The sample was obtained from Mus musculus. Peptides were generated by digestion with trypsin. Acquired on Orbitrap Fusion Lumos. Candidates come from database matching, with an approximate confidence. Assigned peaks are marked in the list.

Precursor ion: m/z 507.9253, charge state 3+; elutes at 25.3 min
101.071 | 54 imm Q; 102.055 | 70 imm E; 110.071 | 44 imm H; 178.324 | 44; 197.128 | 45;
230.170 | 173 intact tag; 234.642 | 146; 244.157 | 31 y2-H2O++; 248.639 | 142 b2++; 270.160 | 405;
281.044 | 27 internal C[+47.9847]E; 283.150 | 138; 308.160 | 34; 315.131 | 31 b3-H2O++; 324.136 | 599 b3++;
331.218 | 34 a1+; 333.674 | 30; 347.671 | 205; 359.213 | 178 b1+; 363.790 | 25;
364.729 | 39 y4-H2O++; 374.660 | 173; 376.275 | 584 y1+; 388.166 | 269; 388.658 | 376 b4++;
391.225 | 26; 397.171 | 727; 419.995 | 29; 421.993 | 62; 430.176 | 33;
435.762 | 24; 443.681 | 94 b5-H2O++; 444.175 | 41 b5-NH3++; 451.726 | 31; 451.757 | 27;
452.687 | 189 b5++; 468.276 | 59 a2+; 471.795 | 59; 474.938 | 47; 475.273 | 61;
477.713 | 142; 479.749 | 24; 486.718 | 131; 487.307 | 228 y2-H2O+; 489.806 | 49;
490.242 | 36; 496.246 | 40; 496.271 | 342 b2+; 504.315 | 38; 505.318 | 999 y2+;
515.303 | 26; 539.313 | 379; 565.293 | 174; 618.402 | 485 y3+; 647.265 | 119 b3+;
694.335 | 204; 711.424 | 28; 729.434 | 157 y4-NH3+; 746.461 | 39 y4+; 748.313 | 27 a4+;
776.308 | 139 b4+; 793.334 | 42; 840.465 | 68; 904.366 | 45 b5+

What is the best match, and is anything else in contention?
[+229.1629]-EHC[+47.9847]EQLEK[+229.1629] 90%

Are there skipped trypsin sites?
No site was missed.